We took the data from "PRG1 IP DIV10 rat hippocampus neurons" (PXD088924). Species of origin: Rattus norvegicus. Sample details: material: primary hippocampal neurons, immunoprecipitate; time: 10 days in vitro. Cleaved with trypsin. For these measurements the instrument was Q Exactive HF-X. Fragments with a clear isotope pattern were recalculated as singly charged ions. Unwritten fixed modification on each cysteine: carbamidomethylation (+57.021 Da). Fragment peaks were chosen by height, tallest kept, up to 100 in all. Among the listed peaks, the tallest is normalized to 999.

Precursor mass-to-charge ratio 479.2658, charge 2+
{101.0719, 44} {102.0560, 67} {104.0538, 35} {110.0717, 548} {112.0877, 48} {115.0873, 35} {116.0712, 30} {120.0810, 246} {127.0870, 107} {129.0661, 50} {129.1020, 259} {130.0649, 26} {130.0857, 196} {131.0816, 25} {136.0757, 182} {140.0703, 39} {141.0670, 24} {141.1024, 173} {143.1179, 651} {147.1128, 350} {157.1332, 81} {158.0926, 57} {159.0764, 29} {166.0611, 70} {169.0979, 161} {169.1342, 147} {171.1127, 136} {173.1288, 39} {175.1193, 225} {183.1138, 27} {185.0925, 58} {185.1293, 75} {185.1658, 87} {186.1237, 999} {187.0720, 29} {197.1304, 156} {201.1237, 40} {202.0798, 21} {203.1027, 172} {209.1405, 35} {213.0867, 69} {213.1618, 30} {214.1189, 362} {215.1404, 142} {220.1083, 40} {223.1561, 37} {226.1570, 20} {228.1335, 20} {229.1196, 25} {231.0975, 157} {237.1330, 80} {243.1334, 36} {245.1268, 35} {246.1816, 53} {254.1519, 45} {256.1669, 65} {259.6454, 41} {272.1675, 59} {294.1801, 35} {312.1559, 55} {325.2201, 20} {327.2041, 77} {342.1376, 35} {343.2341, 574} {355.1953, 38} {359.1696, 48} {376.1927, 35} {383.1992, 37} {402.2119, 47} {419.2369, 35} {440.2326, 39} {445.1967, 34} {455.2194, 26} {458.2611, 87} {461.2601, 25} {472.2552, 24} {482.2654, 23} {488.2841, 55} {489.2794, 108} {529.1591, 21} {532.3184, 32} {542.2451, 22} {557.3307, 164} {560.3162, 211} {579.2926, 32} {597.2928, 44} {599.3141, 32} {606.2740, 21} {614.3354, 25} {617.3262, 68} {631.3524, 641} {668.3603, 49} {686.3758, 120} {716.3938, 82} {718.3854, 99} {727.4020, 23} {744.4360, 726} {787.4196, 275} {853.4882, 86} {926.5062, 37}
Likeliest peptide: GLTEVDPVK
P(correct): 0.99
Mods: none | Molecular formula: C42H72N10O15 | Error: -0.8 ppm | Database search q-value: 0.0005 | Observed mass: 956.517 Da | Residues whose order the peaks leave open: G1-L2
Identified fragments:
143.1179 a2
343.2341 y3
147.1128 y1
787.4196 y7
129.1020 y1-H2O
130.0857 y1-NH3
557.3307 y5
171.1127 b2
686.3758 y6
458.2611 y4
102.0560 immonium E
312.1559 int(VDP)
246.1816 y2
668.3603 y6-H2O
254.1519 b3-H2O
597.2928 b6-H2O
445.1967 int(TEVD)
482.2654 b5-H2O